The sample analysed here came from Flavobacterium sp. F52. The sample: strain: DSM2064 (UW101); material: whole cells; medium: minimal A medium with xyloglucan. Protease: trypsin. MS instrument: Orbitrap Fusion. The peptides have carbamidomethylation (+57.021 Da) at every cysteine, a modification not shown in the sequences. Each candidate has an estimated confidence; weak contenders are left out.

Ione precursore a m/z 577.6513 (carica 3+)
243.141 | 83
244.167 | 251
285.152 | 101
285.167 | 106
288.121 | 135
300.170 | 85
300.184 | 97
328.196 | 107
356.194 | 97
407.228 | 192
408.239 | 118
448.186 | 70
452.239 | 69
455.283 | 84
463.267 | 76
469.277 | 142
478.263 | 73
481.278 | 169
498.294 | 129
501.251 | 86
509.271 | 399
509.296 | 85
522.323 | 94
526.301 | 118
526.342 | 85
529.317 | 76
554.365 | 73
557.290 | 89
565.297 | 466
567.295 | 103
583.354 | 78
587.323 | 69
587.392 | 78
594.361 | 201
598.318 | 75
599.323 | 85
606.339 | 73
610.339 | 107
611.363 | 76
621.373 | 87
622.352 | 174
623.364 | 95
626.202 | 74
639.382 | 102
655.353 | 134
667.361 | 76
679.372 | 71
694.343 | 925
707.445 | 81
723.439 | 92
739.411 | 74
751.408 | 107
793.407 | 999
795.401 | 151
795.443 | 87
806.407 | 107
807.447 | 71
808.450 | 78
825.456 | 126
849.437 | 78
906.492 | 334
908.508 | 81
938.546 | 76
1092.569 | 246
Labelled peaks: 244.167 -> y2, 288.121 -> internal ESA, 300.170 -> internal LW, 356.194 -> internal LAGN, 407.228 -> y3, 478.263 -> y4, 509.271 -> b6-NH3, 526.301 -> b6, 526.342 -> internal LLWL, 565.297 -> y5, 621.373 -> b7-H2O, 622.352 -> b7-NH3, 639.382 -> b7, 694.343 -> y6, 793.407 -> y7, 807.447 -> b8-H2O, 825.456 -> b8, 906.492 -> y8, 938.546 -> b9, 1092.569 -> y9
Suggested sequence: GLAGNLLWLVESAYPK
Est. probability: 0.99
Alternatives: none close
Theoretical neutral mass: 1729.9403 Da
Error: -4.8 ppm
Share of listed intensity explained: 55%
Backbone bonds with an ion: 9 of 15
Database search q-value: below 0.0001